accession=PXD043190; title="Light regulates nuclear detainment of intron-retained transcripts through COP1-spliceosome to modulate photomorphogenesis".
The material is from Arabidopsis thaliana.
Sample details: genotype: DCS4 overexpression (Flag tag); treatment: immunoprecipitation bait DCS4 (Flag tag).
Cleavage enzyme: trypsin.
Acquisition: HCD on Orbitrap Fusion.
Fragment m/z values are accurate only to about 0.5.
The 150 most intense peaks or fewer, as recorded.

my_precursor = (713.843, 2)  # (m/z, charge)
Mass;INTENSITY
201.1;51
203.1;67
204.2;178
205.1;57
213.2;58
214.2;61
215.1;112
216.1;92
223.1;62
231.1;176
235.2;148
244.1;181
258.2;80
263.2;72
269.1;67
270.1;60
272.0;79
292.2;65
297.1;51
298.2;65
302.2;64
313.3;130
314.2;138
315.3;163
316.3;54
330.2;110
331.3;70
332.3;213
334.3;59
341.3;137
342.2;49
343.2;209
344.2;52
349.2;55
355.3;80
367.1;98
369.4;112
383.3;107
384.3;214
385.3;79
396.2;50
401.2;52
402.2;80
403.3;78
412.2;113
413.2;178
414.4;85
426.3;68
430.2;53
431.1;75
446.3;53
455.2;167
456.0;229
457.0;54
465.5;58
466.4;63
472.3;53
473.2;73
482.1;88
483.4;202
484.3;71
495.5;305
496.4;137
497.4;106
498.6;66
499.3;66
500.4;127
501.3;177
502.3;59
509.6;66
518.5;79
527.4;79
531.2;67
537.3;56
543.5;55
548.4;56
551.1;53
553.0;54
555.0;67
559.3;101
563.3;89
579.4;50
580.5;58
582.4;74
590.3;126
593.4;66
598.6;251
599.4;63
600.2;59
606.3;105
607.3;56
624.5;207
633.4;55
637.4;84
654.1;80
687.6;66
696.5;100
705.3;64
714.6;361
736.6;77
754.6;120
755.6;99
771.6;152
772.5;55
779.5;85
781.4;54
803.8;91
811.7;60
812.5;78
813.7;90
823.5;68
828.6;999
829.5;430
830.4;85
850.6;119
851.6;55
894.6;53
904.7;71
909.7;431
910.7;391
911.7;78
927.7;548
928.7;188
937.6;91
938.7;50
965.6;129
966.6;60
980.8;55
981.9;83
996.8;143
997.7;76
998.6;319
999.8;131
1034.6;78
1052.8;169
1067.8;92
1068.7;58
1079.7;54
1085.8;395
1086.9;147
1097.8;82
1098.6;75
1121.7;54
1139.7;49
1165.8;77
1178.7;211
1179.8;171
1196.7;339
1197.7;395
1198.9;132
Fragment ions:
383.3	y4
909.7	y10
996.8	y11 +S
1097.8	y12 +T
1196.7	y13 +V
231.1	b2 +DD
330.2	b3 +V
431.1	b4 +T
579.4	y6-18
1079.7	y12-18
213.2	b2-18
413.2	b4-18
500.4	b5-18
203.1	a2
302.2	a3
997.7	y11 iso1
ID: DDVTSPGGTTIAGVH
Certainty: 0.99
Calculated monoisotopic mass: 1425.6736 Da
Matched intensity: 12%
Cleavages seen: 5 of 14
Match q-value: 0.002
Neutral mass: 1425.671 Da
Cleavage: one end was not made by the enzyme